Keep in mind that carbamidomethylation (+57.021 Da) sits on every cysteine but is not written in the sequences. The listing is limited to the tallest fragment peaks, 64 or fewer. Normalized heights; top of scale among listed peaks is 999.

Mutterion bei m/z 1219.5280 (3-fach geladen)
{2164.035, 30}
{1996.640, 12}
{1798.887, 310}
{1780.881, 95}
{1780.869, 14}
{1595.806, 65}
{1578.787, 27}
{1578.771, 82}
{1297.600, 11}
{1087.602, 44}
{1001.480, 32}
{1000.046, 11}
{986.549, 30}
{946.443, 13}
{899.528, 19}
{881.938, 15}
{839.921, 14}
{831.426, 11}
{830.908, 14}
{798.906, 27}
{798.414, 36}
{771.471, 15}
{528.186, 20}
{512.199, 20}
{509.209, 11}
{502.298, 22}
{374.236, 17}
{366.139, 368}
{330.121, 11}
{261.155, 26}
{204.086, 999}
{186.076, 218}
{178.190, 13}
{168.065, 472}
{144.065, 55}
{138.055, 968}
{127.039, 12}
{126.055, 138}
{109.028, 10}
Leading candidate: EAGNHTSGAGLVQINK with an N-glycan of about 2061 Da, composition not settled (fairly high, 90%)
Observed mass: 3655.562 Da
What each peak is: HexNAc fragment oxonium (138.055); HexNAc fragment oxonium (144.065); HexNAc-2H2O oxonium (168.065); HexNAc-H2O oxonium (186.076); HexNAc oxonium (204.086); y2+ (261.155); HexHexNAc oxonium (366.139); y3+ (374.236); y4+ (502.298); b5+ (509.209); HexHexNAcFuc oxonium (512.199); Hex2HexNAc oxonium (528.186); y7+ (771.471); Y0++ (798.414); y9+ (899.528); y10+ (986.549); Y2++ (1001.480); y11+ (1087.602); Y0+ (1595.806); Y1+ (1798.887); Y3+ (2164.035)

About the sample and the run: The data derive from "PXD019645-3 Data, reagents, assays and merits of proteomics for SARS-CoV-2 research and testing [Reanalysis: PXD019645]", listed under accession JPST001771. Conditions of this sample: material: cells. The digesting enzyme was trypsin. The experiment used Orbitrap Fusion Lumos as its mass spectrometer.